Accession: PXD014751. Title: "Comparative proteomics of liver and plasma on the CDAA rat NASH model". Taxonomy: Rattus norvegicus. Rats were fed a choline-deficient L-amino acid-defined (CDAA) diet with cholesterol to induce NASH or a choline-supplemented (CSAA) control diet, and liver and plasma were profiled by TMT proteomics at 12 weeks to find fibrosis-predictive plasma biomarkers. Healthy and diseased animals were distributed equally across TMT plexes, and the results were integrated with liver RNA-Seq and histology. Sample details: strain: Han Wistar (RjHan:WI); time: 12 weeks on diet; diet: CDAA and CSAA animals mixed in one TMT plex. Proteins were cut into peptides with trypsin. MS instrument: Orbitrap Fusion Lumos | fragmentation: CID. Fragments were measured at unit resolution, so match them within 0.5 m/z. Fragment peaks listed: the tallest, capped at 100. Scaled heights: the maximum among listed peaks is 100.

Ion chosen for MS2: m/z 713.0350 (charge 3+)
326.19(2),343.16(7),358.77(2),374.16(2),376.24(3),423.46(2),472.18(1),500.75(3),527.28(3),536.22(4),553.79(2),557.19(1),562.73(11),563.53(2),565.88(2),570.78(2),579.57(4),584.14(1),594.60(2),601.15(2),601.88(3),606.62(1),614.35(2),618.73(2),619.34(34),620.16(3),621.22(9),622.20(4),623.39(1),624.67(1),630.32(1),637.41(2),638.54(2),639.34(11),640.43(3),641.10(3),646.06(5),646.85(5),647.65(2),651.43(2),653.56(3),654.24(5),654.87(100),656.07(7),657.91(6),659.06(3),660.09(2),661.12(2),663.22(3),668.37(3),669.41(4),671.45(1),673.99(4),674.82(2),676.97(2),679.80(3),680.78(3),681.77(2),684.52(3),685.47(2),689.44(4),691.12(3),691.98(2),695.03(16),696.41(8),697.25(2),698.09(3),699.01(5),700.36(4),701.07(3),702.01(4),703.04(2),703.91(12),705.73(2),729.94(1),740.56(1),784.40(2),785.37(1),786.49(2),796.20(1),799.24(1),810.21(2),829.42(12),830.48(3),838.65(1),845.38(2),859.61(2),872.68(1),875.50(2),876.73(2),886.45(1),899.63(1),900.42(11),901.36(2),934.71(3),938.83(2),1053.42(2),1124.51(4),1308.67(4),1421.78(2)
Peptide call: [TMT6plex]-LSYC[Carbamidomethyl]GGGEALAIPFEPAR
Estimated confidence: 0.99
Also possible: n/a
Theoretical neutral mass: 2136.0877 Da | Error: -2.1 ppm | Precursor neutral mass: 2136.083 Da | Order not fixed by the main ion series: L1-A9, P13-R18
Peak annotations:
358.77: y6^2+
562.73: b9^2+
619.34: y5 or b10^2+
654.87: b11^2+
829.42: y7
830.48: y7 isotope
900.42: y8
901.36: y8 isotope
1124.51: b9
1308.67: b11
1421.78: b12